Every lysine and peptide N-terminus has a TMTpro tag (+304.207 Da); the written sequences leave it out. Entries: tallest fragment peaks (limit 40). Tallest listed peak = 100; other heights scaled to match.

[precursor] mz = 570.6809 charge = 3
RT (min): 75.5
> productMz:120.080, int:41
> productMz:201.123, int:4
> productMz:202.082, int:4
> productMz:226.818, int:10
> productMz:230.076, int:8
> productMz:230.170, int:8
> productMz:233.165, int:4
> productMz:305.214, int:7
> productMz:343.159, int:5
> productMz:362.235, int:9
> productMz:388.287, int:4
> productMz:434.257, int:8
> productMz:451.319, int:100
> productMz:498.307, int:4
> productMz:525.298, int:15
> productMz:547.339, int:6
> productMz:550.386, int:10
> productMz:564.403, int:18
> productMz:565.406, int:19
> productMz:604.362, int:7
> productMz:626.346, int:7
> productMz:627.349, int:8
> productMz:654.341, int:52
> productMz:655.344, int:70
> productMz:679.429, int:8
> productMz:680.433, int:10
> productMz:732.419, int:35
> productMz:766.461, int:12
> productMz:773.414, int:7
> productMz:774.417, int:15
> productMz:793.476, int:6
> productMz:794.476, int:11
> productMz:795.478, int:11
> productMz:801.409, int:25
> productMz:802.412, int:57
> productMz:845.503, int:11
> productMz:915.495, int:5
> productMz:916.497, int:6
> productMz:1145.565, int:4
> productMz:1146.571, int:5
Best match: ELGQLVTDVK [very high]
Precursor error: -0.7 ppm
Explained intensity: 30%
Bonds covered: 8 of 9
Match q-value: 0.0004
Organism: Bdellovibrio bacteriovorus
Residues the ladder does not order: T7-D8
Annotation: 451.319: y1; 550.386: y2; 766.461: y4; 434.257: b1; 547.339: b2; 604.362: b3; 732.419: b4; 845.503: b5; 305.214: tag ion
Looks chimeric with: GYEFINDIK [z=3] - 525.298: b2; 564.403: y2; 654.341: b3; 679.429: y3; 793.476: y4; 801.409: b4

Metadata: Taxon: Bdellovibrio bacteriovorus HD100. Experimental condition: strain: HD100 and K-12 MG1655; material: cell pellet; genotype: wild type; medium: Ca/HEPES buffer. The enzyme used for digestion was trypsin. Which instrument? Orbitrap Fusion Lumos.